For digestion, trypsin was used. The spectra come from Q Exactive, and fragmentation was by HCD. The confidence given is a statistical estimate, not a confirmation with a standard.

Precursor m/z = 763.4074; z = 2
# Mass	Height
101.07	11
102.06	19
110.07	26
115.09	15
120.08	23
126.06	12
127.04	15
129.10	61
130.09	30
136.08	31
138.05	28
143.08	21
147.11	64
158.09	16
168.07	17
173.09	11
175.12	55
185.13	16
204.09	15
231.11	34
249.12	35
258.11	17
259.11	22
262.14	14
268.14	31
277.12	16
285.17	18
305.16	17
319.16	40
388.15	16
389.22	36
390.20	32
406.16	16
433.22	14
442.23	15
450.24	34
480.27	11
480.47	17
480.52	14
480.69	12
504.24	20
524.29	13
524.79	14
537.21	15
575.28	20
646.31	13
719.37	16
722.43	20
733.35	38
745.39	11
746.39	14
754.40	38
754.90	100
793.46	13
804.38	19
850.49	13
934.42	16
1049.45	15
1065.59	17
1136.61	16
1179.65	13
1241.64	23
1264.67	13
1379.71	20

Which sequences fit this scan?
QRPNLLAGGTGAAGDK
Confidence: near certain
Alternative assignments: none

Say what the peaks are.
| m/z | ion |
|---|---|
| 101.07 | a1 |
| 129.10 | y1-H2O |
| 130.09 | y1-NH3 |
| 147.11 | y1 |
| 262.14 | y2 |
| 268.14 | b2-NH3 |
| 285.17 | b2 |
| 319.16 | y3 |
| 390.20 | y4 |
| 524.29 | b11-H2O^2 |
| 524.79 | b11-H2O^2+i |
| 722.43 | b6 |
| 733.35 | y9 |
| 754.40 | parent-H2O^2 |
| 754.90 | parent-NH3^2 |
| 793.46 | b7 |
| 804.38 | y10 |
| 850.49 | b8 |
| 1065.59 | b11 |
| 1136.61 | b12 |
| 1241.64 | y14 |
| 1264.67 | b14 |
| 1379.71 | b15 |

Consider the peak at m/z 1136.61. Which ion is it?
The peak at m/z 1136.61 is the ion b12, which here means the first 12 residues (QRPNLLAGGTGA), charge 1+.

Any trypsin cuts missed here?
Zero missed sites.